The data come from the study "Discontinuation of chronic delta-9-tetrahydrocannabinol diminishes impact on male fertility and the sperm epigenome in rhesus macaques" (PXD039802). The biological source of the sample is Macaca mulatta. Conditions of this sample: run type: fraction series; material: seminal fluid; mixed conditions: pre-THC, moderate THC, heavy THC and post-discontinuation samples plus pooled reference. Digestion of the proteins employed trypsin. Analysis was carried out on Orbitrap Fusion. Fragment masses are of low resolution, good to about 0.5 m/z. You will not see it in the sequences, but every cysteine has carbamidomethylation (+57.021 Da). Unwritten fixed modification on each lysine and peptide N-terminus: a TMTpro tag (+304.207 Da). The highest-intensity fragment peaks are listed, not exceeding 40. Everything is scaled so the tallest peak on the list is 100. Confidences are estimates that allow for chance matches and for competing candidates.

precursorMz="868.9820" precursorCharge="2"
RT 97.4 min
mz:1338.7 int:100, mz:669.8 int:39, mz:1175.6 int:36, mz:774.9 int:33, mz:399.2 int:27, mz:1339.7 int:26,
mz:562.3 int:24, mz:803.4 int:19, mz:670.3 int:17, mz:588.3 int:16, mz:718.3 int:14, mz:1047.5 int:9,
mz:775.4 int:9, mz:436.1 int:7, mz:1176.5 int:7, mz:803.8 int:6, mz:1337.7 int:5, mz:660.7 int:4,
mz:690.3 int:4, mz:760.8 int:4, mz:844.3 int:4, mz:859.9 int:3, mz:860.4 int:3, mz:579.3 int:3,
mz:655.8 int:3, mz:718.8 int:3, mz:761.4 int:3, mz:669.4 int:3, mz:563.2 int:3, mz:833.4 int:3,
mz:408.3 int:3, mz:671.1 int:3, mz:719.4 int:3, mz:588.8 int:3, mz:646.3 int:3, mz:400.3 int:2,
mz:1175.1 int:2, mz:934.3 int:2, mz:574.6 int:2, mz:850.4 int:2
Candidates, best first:
1) HLYDTLQYPIGL | 0.99
PTMs: only the fixed ones
Elemental formula: C76[13C]7H126N16[15N]2O22
Calculated monoisotopic mass: 1735.9470 Da
Precursor mass error: +1.4 ppm
Share of listed intensity explained: 78%
Bonds covered: 7 of 11
Cleavage: one end was not made by the enzyme
Residues whose order the peaks leave open: H1-Y3, P9-I10, G11-L12
Matched peaks:
399.2  y4
400.3  y4 13C
562.3  y5
563.2  y5 13C
588.3  b7 2+
669.8  b8 2+
718.3  b3
774.9  b10 2+
803.4  y7
833.4  b4
859.9  precursor-H2O 2+
934.3  b5
1047.5  b6
1175.6  b7
1176.5  b7 13C
1338.7  b8
1339.7  b8 13C